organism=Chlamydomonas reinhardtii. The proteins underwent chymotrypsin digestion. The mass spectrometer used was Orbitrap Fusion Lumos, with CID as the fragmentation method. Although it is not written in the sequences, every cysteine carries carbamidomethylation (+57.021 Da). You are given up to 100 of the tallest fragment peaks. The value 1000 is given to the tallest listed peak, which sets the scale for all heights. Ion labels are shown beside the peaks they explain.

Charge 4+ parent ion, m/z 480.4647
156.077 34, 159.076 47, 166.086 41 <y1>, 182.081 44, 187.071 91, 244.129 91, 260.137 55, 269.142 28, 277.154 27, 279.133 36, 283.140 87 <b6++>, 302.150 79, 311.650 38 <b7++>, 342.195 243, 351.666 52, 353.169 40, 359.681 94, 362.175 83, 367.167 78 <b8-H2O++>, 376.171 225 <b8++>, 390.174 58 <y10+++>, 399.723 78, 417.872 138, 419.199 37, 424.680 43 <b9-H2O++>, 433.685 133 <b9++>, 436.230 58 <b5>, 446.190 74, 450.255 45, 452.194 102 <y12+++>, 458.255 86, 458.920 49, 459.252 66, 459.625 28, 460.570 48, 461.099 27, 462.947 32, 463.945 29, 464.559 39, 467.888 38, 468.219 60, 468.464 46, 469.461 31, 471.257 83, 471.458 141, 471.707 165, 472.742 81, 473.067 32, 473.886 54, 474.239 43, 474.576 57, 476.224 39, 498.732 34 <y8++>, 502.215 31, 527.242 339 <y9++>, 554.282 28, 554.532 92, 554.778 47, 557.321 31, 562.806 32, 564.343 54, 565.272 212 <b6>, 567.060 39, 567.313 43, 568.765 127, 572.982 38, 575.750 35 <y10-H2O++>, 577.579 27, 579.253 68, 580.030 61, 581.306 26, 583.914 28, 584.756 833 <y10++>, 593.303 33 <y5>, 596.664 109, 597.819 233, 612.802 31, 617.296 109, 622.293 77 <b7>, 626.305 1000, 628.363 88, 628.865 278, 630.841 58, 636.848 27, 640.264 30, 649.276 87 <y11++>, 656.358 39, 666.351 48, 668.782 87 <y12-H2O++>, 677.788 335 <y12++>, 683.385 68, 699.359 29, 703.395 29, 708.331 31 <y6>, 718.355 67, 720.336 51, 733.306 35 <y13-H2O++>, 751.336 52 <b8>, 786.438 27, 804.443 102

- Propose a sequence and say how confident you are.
  AVHGAEGEDGCKDAREAF
Certainty: high, 99%
Other candidates: none close

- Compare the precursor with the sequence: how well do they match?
  Referenced to the computed m/z of 480.4642, the error is +1.1 ppm.

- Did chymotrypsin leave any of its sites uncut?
  No.

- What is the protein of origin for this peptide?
  protein disulfide-isomerase (CHLRE_07g326600v5, A0A2K3DJK2), residues 266 to 283.